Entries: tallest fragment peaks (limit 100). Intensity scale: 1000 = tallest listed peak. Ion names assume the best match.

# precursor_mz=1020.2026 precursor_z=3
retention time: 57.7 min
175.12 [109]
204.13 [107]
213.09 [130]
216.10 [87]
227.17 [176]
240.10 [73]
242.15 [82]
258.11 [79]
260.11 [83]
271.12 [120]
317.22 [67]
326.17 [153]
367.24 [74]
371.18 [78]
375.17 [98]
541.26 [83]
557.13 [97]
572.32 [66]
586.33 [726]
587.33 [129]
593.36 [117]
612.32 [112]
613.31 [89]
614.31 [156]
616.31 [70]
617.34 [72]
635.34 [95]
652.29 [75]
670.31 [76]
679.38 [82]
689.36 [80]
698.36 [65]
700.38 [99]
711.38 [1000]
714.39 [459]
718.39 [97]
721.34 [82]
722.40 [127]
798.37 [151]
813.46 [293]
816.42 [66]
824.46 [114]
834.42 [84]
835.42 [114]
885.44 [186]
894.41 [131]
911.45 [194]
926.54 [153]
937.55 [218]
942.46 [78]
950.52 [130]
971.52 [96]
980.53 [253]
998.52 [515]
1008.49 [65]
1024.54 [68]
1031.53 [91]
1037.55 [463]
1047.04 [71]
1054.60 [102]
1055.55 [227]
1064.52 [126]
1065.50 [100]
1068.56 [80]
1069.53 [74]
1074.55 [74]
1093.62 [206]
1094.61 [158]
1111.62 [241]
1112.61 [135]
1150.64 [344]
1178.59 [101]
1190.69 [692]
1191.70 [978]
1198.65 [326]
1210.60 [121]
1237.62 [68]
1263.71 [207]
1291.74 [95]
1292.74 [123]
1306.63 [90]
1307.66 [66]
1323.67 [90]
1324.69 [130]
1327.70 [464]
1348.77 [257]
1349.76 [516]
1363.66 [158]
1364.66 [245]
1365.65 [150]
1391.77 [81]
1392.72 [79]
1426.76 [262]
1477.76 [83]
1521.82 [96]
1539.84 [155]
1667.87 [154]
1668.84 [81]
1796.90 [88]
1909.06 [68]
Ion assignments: none made
ID: unidentified
Measured neutral mass: 3057.586 Da

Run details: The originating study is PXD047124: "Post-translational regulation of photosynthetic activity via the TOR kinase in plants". Sample species: Nicotiana benthamiana. Experimental condition: material: leaf; treatment: vehicle (DMSO). Proteolysis was carried out with trypsin. Fragment spectra were generated by HCD and measured on Q Exactive.